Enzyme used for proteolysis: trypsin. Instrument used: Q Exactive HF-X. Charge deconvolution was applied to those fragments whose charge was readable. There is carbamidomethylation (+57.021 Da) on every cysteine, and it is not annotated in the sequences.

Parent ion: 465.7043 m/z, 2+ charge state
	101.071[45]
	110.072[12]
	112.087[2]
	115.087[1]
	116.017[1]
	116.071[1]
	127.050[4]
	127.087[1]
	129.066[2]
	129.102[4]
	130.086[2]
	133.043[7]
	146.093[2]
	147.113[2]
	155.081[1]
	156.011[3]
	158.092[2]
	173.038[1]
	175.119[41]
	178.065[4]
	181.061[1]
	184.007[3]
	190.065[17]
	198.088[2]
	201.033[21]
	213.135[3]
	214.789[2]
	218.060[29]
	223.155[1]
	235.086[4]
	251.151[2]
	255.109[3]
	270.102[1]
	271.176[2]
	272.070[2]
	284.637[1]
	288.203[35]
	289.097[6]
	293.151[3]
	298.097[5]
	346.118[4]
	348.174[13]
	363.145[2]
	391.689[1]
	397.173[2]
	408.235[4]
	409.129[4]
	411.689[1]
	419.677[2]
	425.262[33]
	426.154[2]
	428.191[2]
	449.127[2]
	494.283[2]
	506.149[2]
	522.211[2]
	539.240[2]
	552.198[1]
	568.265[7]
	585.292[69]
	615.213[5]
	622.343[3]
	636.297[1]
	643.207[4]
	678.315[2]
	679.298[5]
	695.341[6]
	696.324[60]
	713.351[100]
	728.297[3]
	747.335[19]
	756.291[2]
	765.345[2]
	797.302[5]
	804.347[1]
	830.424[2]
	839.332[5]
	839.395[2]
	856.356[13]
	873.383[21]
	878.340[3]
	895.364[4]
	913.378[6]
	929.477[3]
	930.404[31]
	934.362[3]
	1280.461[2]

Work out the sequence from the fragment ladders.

Precursor m/z = 465.7043, charge = 2+, neutral mass = 929.394 Da.

y fragments, read from the C-terminus, starting with one water and one proton (19.018):
y1 175.119: +156.101 = R
y2 288.203: +113.084 = L/I
y3 425.262: +137.059 = H
y4 585.292: +160.030 = C(+57.02)
y5 713.351: +128.059 = Q
y6 873.383: +160.032 = C(+57.02)
Remainder from the last y ion to MH+: 57.02 = G

b series, reading in from the N-terminus, initial value a proton (1.007):
b2 218.060: +217.053 = tentatively C(+57.02) + G, order unknown
b3 346.118: +128.058 = Q
b4 506.149: +160.031 = C(+57.02)
b5 643.207: +137.058 = H
b6 756.291: +113.084 = L/I
End of the b ladder to MH+ - H2O: 156.10 = R

Answer: the peptide is GCQCHLR, with calculated mass 929.396 Da. The masses do not tell L from I, so that choice is not read from the ladders.

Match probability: 99%
Marked peaks:
  175.12 y(1)
  288.20 y(2)
  425.26 y(3)
  585.29 y(4)
  293.15 y(4)(2+)
  713.35 y(5)
  873.38 y(6)
  218.06 b(2)
  346.12 b(3)
  506.15 b(4)
  643.21 b(5)
  756.29 b(6)
  158.09 y(1)-NH3
  271.18 y(2)-NH3
  408.24 y(3)-NH3
  568.27 y(4)-NH3
  284.64 y(4)-NH3(2+)
  696.32 y(5)-NH3
  856.36 y(6)-NH3
  190.07 a(2)
  615.21 a(5)
  728.30 a(6)
  930.40 prec
  223.16 internal HL-CO
  251.15 internal HL
  270.10 internal CH-CO
  289.10 internal CQ
  298.10 internal CH
  426.15 internal QCH
  449.13 internal CQC
  539.24 internal QCHL
  101.07 imm. Q
  110.07 imm. H
  112.09 imm. R-NH3
  133.04 imm. C(cam)